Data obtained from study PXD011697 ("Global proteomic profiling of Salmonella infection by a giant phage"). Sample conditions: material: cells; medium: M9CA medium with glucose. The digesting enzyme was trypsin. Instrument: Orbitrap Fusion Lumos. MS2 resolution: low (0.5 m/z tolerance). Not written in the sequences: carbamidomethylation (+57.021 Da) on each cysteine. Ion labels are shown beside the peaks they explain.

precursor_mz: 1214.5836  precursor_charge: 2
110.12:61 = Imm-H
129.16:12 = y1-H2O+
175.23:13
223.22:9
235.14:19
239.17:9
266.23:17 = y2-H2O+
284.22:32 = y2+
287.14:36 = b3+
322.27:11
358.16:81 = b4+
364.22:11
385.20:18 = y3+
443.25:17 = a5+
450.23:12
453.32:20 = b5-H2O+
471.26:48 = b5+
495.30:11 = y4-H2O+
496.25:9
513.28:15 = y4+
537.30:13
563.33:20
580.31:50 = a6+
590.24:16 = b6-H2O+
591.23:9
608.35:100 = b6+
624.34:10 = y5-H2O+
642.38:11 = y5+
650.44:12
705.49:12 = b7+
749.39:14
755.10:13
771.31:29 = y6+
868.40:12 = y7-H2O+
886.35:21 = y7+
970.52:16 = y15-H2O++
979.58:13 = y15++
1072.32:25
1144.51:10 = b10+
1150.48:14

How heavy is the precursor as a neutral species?
2427.153 Da. Working: subtract the proton mass 1.00728 from the m/z, then multiply by 2.

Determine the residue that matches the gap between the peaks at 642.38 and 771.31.
gap=128.93; residue=glutamate (E); residue mass=129.04

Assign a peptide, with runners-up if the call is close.
SAQALHPFYEIVWDEEQTHK [0.99]

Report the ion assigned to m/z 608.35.
m/z 608.35 is due to b6+, that is, the first 6 residues (SAQALH), charge 1+.

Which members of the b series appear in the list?
b3, b4, b5, b6, b7 and b10.

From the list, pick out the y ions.
y2, y3, y4, y5, y6, y7 and y15.